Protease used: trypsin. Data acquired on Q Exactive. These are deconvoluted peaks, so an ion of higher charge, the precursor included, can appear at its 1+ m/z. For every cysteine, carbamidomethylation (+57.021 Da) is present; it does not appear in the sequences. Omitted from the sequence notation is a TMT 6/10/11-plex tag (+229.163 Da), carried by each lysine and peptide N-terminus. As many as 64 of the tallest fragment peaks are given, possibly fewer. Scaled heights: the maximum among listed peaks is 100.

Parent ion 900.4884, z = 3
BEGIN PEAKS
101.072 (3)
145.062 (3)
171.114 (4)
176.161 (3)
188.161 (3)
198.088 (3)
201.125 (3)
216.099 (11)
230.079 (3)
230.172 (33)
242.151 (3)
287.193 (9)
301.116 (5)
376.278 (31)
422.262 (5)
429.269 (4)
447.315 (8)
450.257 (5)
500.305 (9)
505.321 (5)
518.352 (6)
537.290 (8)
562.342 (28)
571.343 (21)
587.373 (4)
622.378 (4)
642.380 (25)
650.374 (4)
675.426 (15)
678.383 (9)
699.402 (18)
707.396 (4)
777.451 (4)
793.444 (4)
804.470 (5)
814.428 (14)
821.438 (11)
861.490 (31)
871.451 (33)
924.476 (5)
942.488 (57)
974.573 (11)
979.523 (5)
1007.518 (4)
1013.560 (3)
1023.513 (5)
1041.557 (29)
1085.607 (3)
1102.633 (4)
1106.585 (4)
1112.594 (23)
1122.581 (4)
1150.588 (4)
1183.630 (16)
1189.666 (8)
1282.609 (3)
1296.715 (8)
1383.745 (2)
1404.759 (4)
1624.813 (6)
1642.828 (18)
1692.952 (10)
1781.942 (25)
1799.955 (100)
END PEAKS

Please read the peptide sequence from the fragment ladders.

Given a precursor m/z of 900.4884 and a charge of 3+, the neutral mass equals 2698.443 Da.

y series from the C-terminal end, starting value H2O + H+ (19.018):
y1 376.278: +357.260 = K(+229.16)
y2 505.321: +129.043 = E
y3 562.342: +57.021 = G
y4 675.426: +113.084 = L/I
y5 804.470: +129.044 = E
y6 861.490: +57.020 = G
y7 974.573: +113.083 = L/I
y8 1102.633: +128.060 = Q
y9 1189.666: +87.033 = S
y11 1404.759: +215.093 = a gap that may be N + T, or Q + S (this step gives no order)
Subtracting the last y ion from MH+: 1294.69 = residues not identified by this step

The b series is read from the N-terminus and starts from a proton (1.007):
b1 287.193: +286.186 = G with the terminal +229.16
b3 429.269: +142.076 = a mass that would fit A + A
b4 500.305: +71.036 = A
b5 571.343: +71.038 = A
b6 642.380: +71.037 = A
b7 699.402: +57.022 = G

Between the cleavages of b 699.402 and y 1404.759, by the precursor mass: 596.30 = residues not identified by this step

From these steps alone: G{142.076}AAAG{596.30}{215.093}SQLGELGEK. I and L are not distinguished.

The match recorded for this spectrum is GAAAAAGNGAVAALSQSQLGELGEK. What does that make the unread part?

- AA: calculated 142.074, observed 142.076
- NGAVAAL: calculated 596.328, observed 596.30
- SQ: calculated 215.091, observed 215.093
Its calculated mass is 2698.466 Da, and the precursor gives 2698.443.

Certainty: 90%
Peak labels:
230.172,cleaved tag
376.278,y(1)
861.490,y(6)
562.342,y(3)
642.380,b(6)
571.343,b(5)
699.402,b(7)
675.426,y(4)
974.573,y(7)
500.305,b(4)
287.193,b(1)
1189.666,y(9)
505.321,y(2)
804.470,y(5)
924.476,b(10)-NH3
429.269,b(3)
1404.759,y(11)
1102.633,y(8)
1085.607,y(8)-NH3
242.151,internal-AVA
101.072,imm(Q)